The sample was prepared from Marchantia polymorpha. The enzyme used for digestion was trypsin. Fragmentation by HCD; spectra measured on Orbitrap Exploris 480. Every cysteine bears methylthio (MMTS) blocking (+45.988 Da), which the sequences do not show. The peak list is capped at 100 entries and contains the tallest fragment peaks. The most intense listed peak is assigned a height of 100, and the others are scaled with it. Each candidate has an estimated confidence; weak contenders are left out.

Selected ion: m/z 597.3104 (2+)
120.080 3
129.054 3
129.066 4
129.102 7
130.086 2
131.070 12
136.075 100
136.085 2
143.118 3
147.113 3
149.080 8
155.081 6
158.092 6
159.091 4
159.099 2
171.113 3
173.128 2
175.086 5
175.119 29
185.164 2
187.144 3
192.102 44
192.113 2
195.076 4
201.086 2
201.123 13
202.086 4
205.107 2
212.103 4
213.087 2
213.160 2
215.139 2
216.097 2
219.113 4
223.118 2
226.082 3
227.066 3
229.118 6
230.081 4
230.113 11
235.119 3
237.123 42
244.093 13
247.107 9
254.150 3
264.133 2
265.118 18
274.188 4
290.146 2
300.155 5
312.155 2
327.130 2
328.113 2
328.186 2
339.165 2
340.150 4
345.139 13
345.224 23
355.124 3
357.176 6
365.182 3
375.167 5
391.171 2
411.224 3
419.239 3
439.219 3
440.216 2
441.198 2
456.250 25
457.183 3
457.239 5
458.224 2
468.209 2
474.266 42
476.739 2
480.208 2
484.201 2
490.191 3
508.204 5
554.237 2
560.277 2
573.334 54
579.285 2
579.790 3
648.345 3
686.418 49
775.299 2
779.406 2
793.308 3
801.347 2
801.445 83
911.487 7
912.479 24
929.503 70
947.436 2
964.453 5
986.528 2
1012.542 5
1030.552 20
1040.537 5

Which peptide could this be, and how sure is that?
YTQDLVEAVR
Certainty: very high
Other candidates: none in contention

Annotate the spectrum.
  136.075 immonium Y
  801.445 y7
  929.503 y8
  573.334 y5
  686.418 y6
  237.123 a2
  474.266 y4
  175.119 y1
  912.479 y8-NH3
  345.224 y3
  1030.552 y9
  265.118 b2
  244.093 internal QD
  201.123 internal DL-CO
  345.139 internal TQD
  230.113 internal TQ
  247.107 b2-H2O
  911.487 y8-H2O
  229.118 internal DL
  357.176 internal QDL
  158.092 y1-NH3
  508.204 b4
  375.167 b3-H2O
  457.239 y4-NH3
  1012.542 y9-H2O
  300.155 internal VEA
  212.103 internal TQ-H2O
  274.188 y2
  171.113 internal AV
  490.191 b4-H2O
  365.182 a3
  143.118 internal AV-CO
  327.130 internal TQD-H2O
  216.097 internal QD-CO
  458.224 internal TQDL
  480.208 a4
  185.164 internal LV-CO
  201.086 internal EA
  213.160 internal LV
  328.186 internal DLV

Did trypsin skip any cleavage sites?
Count: 0.

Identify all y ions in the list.
y1, y2, y3, y4, y5, y6, y7, y8 and y9.